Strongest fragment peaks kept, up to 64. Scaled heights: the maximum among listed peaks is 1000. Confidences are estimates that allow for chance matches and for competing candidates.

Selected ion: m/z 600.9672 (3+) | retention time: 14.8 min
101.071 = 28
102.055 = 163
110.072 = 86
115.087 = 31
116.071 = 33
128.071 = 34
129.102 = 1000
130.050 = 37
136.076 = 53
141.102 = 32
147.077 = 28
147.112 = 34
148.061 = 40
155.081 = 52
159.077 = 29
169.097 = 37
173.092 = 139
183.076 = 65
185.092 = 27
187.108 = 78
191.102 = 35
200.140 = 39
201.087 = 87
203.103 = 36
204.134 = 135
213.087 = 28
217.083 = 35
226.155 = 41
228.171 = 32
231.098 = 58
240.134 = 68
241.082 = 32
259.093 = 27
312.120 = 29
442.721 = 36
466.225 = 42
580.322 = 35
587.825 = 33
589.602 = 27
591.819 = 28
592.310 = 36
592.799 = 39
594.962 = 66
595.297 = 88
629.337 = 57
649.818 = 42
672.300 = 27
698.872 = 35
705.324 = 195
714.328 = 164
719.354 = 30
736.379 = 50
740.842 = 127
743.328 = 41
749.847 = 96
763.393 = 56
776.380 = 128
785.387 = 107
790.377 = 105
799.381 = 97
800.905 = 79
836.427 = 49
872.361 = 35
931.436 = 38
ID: EAEVDAEQRRGADAVKG
Certainty: very high, 99%
Calculated monoisotopic mass: 1799.8762 Da; Mass error: +2.0 ppm; Intensity explained: 42%; Cleavages seen: 8 of 16; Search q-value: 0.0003; Neutral mass: 1799.880 Da
Labelled peaks: imm. Q 101.071, a1 102.055, a2 173.092, b2-H2O 183.076, y2-NH3 187.108, b2 201.087, y2 204.134, int(VK) 228.171, b3-H2O 312.120, precursor-H2O(3+) 594.962, precursor-H2O(3+) iso1 595.297, y12(2+) 629.337, b13-H2O(2+) 705.324, b13(2+) 714.328, y14(2+) 736.379, b14-H2O(2+) 740.842, b14(2+) 749.847, b15-H2O(2+) 790.377, b15(2+) 799.381, y15(2+) 800.905, y16(2+) 836.427, b8 872.361

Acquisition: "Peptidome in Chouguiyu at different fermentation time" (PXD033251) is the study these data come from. Source species: Siniperca chuatsi. Sample details: material: fermented fish (Chouguiyu); treatment: spontaneous fermentation; time: 8 days fermentation; extract: peptide extract (0.01 M HCl, ethanol deproteinised). Note that the peptides were measured with no protease digestion. Instrument: Q Exactive HF, HCD.